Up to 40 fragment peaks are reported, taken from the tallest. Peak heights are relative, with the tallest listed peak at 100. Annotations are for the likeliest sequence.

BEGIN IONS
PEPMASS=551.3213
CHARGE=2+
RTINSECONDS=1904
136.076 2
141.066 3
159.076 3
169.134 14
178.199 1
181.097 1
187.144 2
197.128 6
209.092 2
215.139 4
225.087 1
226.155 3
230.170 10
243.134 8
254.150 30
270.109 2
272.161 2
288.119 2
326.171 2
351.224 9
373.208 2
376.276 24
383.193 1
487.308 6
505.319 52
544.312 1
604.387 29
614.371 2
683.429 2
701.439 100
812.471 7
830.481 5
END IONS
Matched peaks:
- b2-H2O, 141.07
- b2, 159.08
- internal PV-CO, 169.13
- internal TL-CO, 187.14
- internal PV, 197.13
- internal TL, 215.14
- tag ion, 230.17
- internal LE, 243.13
- b3-H2O, 254.15
- b3, 272.16
- internal EPV, 326.17
- y4²⁺, 351.22
- y1, 376.28
- b4-H2O, 383.19
- y2-H2O, 487.31
- y2, 505.32
- y3, 604.39
- y4-H2O, 683.43
- y4, 701.44
- y5-H2O, 812.47
- y5, 830.48
Possible identities:
* GTLEPVEK[+229.1629] (confidence 0.99)
Formula: C46[13C]4H85N10[15N]O16; Mass error: +0.0 ppm; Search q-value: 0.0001; Neutral mass: 1100.628 Da; Order not shown by the fragments: G1-T2

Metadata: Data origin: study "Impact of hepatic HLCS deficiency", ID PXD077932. The sample was taken from Mus musculus. The peptides come from proteins digested with trypsin. The instrument in this experiment was Orbitrap Fusion Lumos; ions were fragmented by HCD.